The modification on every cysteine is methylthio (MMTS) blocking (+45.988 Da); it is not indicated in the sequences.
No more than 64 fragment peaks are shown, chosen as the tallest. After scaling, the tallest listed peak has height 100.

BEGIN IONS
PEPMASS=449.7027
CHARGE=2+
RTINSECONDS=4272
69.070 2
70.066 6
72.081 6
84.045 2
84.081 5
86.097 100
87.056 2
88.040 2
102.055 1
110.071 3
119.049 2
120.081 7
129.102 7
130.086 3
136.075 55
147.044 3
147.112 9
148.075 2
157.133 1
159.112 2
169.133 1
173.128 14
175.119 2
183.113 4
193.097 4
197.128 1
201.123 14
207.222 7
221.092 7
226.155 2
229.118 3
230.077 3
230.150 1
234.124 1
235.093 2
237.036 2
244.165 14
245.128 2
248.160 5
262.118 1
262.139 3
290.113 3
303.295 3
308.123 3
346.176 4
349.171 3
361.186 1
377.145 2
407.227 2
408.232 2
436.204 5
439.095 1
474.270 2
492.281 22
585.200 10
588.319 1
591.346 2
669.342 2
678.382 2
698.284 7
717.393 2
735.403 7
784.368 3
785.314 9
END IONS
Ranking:
- ISICSSDK, 99%
Calculated monoisotopic mass: 897.3936 Da | Explained intensity: 48% | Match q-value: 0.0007 | From protein: Histone deacetylase 1 (Hdac1, O09106) | Residues: 405-412 | Protein's organism: Mus musculus
Matched peaks: 84.08 K-NH3 immonium | 86.10 L/I immonium | 88.04 D immonium | 129.10 y(1)-H2O | 130.09 y(1)-NH3 | 147.11 y(1) | 173.13 a(2) | 183.11 b(2)-H2O | 201.12 b(2) | 237.04 internal-CS | 262.14 y(2) | 349.17 y(3) | 436.20 y(4) | 439.10 internal-CSSD | 585.20 y(5) | 698.28 y(6) | 785.31 y(7)
Another precursor seems to contribute: YGSVPFTK (2+, m/z 449.74): 221.09 b(2) | 248.16 y(2) | 308.12 b(3) | 492.28 y(4) | 591.35 y(5) | 678.38 y(6) | 735.40 y(7)

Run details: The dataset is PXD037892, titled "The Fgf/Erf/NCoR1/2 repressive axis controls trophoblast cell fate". Taxon: Mus musculus. Experimental condition: strain: TSGFP trophoblast stem cell line; material: trophoblast stem cells; genotype: Tbl1x-3xFlag overexpression; treatment: PD0325901; dose: 3 µM; extract: anti-FLAG co-immunoprecipitation of nuclear extract, on-bead digest; method: Q Exactive HF. Digestion was done with trypsin. Fragmentation method: HCD.